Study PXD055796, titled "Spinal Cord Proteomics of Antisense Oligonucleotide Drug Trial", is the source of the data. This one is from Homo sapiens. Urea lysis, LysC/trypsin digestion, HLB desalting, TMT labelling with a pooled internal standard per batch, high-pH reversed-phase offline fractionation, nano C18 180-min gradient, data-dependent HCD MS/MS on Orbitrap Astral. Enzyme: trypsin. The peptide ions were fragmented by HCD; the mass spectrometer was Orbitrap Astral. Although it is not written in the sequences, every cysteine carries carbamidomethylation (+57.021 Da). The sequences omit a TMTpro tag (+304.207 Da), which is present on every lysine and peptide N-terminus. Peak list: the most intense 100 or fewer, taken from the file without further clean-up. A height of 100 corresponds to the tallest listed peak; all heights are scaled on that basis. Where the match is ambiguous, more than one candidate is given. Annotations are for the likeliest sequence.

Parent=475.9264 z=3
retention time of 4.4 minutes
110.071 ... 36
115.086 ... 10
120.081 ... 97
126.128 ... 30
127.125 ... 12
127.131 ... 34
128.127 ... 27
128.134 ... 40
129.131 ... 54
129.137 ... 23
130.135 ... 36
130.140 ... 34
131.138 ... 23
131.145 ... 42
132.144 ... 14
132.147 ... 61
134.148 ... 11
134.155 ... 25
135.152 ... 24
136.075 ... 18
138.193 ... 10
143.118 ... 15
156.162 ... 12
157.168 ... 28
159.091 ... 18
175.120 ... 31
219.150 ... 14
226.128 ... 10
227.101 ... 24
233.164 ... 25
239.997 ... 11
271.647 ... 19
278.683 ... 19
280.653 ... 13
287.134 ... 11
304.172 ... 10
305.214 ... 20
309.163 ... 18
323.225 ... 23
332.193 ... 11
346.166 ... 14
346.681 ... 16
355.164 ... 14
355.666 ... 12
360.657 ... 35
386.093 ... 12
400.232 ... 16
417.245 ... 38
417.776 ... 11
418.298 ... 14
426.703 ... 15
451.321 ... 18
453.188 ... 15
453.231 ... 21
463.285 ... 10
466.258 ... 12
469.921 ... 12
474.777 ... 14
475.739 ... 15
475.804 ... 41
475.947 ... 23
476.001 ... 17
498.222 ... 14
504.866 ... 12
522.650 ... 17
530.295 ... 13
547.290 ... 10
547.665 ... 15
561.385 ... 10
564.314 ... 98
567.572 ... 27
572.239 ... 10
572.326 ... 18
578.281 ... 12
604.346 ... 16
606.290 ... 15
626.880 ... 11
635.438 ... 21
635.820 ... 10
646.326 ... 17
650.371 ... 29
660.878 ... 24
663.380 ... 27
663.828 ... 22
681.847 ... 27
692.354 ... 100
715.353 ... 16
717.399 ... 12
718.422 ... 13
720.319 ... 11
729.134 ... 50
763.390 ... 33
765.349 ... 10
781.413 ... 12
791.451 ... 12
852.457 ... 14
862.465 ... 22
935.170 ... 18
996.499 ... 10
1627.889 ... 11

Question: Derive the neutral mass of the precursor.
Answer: From (m/z − 1.00728) × 3 we get 1424.757 Da.

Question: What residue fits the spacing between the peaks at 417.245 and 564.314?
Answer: The match is phenylalanine (F): gap 147.069, residue mass 147.068.

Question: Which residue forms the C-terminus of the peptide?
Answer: Residue: arginine (R).

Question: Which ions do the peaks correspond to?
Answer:
- 175.12: y1 +R
- 417.25: y3 +LE
- 564.31: y4 +F
- 663.38: y5 +V
- 332.19: y5++
- 791.45: y7 +GA
- 692.35: b5
- 763.39: b6 +A
- 862.47: b7 +V
- 287.13: y2-NH3
- 547.29: y4-NH3
- 717.40: y6-NH3
- 463.29: a2
- 469.92: precursor-H2O+++
- 120.08: imm F
- 305.21: tag ion
- 126.13: reporter ion
- 127.13: reporter ion
- 127.13: reporter ion
- 128.13: reporter ion
- 128.13: reporter ion
- 129.13: reporter ion
- 129.14: reporter ion
- 130.14: reporter ion
- 130.14: reporter ion
- 131.14: reporter ion
- 131.15: reporter ion
- 132.14: reporter ion
- 132.15: reporter ion
- 134.15: reporter ion
- 134.16: reporter ion
- 135.15: reporter ion

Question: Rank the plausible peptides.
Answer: GESGGAVFLER
P(correct): 99%
Alternatives: none close

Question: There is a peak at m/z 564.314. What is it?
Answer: Peak at m/z 564.314, assigned y4: the last 4 residues (FLER), charge 1+.